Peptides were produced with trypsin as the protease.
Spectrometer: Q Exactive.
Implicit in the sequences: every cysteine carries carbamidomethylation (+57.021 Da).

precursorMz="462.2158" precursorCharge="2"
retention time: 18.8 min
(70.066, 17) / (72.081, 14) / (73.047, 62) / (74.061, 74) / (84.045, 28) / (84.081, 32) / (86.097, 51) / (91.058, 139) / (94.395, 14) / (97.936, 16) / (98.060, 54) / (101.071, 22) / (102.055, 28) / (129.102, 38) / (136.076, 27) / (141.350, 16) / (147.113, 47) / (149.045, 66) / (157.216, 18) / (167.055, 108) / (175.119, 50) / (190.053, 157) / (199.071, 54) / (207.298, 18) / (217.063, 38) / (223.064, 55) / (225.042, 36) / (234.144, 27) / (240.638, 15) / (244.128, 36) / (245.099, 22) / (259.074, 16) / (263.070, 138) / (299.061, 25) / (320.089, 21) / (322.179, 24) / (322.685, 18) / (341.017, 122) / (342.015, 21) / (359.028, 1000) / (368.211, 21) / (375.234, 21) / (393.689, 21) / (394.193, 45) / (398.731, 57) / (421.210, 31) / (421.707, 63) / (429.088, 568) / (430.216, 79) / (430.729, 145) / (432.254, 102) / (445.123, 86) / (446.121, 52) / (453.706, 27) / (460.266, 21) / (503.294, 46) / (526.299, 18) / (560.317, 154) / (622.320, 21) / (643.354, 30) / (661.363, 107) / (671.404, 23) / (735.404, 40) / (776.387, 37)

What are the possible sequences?
M[Oxidation]DTGAGSIR
ID confidence: very strong

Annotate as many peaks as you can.
mz,ion
175.12,y1
375.23,y3
432.25,y4
503.29,y5
560.32,y6
661.36,y7
776.39,y8
263.07,b2
643.35,y7-H2O
322.18,y7-H2O++
199.07,b2-CH4SO
430.22,precursor-CH4SO++
453.71,precursor-NH3++
74.06,T immonium
86.10,L/I immonium

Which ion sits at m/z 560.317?
m/z 560.317 represents y6, namely the last 6 residues (GAGSIR), charge 1+.